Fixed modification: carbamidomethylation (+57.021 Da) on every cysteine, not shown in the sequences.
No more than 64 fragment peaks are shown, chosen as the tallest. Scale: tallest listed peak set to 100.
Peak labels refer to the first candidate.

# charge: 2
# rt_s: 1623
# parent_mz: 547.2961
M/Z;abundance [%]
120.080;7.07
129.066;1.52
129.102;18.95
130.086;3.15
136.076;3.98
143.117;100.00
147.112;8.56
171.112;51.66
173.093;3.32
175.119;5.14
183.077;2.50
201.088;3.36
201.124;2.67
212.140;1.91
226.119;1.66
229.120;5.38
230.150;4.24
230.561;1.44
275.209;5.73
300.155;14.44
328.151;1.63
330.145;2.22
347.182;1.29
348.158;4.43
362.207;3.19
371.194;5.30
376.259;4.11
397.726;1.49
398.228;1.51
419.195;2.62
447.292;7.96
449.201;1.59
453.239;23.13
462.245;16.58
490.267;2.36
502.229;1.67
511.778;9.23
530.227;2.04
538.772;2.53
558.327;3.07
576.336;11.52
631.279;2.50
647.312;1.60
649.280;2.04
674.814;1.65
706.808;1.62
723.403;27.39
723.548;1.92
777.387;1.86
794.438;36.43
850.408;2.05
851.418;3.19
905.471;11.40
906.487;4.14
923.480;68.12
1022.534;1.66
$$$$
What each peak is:
- a2, 143.12
- y8, 923.48
- b2, 171.11
- y7, 794.44
- y6, 723.40
- y8-H2O++, 453.24
- y1-H2O, 129.10
- y8++, 462.25
- b3, 300.16
- y5, 576.34
- y8-H2O, 905.47
- y9++, 511.78
- y1, 147.11
- y4, 447.29
- immonium F, 120.08
- y2, 275.21
- int. VE, 229.12
- b4, 371.19
- int. EAF, 348.16
- int. TK, 230.15
- y3, 376.26
- int. EA, 201.09
- int. AT, 173.09
- y6++, 362.21
- y1-NH3, 130.09
- y5-H2O, 558.33
- int. VE-CO, 201.12
- int. AFEA, 419.20
- int. EA-H2O, 183.08
- int. EAF-H2O, 330.15
- int. TK-H2O, 212.14
- y9, 1022.53
- b6, 647.31
- int. FEAT, 449.20
- y7++ 13C, 398.23
- y7++, 397.73
Sequences that fit:
  AVEAFEATKK, near certain, 99%
Modified residues: none | Precursor mass error: -3.5 ppm | Cleavages seen: 9 of 9 | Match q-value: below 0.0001 | Protein match: Sorbitol dehydrogenase (Sord, G3H0S4) | Location: 331-340 | Observed mass: 1092.578 Da | Order taken from the database: none

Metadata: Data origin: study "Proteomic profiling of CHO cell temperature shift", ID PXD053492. This one is from Cricetulus griseus. The sample: strain: CHO-K1 (monoclonal antibody producing); material: cells; medium: SFM-II; treatment: 37 °C (no shift). Proteins were digested with trypsin. Precursors were fragmented using HCD; instrument: Orbitrap Eclipse.